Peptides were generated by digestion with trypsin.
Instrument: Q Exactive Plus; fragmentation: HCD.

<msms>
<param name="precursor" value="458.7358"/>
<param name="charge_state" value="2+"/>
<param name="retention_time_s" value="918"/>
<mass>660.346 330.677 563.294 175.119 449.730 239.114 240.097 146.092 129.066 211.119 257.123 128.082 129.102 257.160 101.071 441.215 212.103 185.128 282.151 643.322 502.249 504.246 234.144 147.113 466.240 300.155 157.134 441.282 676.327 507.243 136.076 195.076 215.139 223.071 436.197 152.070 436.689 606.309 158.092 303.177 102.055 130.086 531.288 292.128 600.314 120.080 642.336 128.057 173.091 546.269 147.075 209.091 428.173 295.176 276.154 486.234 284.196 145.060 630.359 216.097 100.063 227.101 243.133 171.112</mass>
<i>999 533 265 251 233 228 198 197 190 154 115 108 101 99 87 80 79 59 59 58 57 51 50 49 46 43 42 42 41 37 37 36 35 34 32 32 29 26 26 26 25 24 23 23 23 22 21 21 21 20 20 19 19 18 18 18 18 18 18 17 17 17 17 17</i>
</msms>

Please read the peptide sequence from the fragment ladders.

The 2+ precursor ion, m/z 458.7358, has neutral mass 915.457 Da.

y series read C-terminus first; origin at water plus a proton (19.018):
y1 175.119: +156.101 = R
y2 303.177: +128.058 = Q
y3 466.240: +163.063 = Y
y4 563.294: +97.054 = P
y5 660.346: +97.052 = P
From the last y ion to the intact peptide (MH+): 256.12 = a gap consistent with Q + Q

Reading, N- to C-terminus: [gap 256.12]PPYQR (unresolved stretches are given as masses).

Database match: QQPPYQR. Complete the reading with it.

QQ accounts for the 256.12 gap (calc. 256.117).
Peptide mass: 915.456 Da (calculated).

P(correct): 99%
Peaks accounted for: 101.071 (a1), 136.076 (imm(Y)), 158.092 (y1-NH3), 175.119 (y1), 239.114 (b2-H2O), 240.097 (b2-NH3), 257.123 (b2), 282.151 (y4 2+), 292.128 (internal-YQ), 303.177 (y2), 330.677 (y5 2+), 449.730 (parent-H2O 2+), 466.240 (y3), 486.234 (internal-QPPY), 546.269 (y4-NH3), 563.294 (y4), 643.322 (y5-NH3), 660.346 (y5)